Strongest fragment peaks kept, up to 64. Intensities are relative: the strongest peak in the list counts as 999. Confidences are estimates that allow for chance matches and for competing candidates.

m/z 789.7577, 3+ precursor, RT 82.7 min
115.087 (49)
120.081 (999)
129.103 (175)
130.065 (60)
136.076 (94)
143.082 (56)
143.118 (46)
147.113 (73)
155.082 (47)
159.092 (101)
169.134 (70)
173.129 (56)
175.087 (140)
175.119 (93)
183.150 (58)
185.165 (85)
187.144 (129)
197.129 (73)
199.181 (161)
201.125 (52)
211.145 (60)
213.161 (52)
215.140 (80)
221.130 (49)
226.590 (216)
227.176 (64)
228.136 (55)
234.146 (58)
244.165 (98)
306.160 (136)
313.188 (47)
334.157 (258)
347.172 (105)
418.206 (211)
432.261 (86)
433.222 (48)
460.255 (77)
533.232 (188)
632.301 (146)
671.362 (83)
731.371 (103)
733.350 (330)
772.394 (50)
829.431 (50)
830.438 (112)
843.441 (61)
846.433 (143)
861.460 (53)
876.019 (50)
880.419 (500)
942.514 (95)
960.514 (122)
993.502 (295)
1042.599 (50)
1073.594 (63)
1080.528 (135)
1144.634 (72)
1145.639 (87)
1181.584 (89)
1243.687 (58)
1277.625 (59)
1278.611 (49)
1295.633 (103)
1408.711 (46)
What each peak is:
imm(F)	120.081
y1-H2O	129.103
y1	147.113
a2	199.181
b2	227.176
y2	234.146
y7-NH3	772.394
y8	846.433
y9	993.502
Suggested sequence: LIDALKTELETFFGQNALESK
Posterior probability: 90%
Calculated monoisotopic mass: 2366.2369 Da | Precursor mass error: +6.0 ppm | Bonds covered: 5 of 20
Probably mixed in: AAFGLGTAATVLNTSLFTVDGGER [z=3] - b2 143.082, y1 175.119, b4 347.172, y4 418.206, b5 460.255, y5 533.232, y6 632.301, y7 733.350, y8 880.419, b11 960.514, y11 1181.584, y12 1295.633, y13 1408.711

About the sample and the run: Sample from Arabidopsis thaliana. Experimental condition: strain: Col-0; genotype: wild type; treatment: 15N metabolic labelling. Protease: trypsin. Fragment spectra were generated by HCD and measured on Orbitrap Exploris 240.